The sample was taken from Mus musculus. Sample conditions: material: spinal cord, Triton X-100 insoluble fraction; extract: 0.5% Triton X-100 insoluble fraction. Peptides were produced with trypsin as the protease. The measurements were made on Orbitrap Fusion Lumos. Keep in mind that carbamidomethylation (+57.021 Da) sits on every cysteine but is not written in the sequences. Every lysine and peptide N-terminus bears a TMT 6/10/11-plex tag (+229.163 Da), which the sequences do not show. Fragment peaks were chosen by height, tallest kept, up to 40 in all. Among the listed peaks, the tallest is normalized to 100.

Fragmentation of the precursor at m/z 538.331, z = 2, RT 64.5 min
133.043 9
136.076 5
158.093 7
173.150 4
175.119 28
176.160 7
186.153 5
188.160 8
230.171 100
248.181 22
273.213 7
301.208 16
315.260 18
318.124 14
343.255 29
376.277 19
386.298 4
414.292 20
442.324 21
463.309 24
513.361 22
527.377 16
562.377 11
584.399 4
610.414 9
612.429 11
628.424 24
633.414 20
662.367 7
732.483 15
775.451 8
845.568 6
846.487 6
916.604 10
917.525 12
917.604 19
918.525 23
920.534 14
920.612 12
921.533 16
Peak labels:
175.12 y1 +R
662.37 y5
775.45 y6 +I
301.21 b1 +A
414.29 b2 +I
527.38 b3 +I
628.42 b4 +T
158.09 y1-NH3
318.12 y2-NH3
610.41 b4-H2O
273.21 a1
386.30 a2
133.04 immonium C(cam)
230.17 tag ion
Likeliest peptide: AIITICR [99%]
Modified residues: only the fixed ones; Molecular formula: C44[13C]4H87N12[15N]O12S; Monoisotopic mass: 1074.6422 Da; Bonds covered: 5 of 6; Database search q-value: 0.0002; Organism: Mus musculus; Measured neutral mass: 1074.647 Da; Stretches of unproven order: I5-C6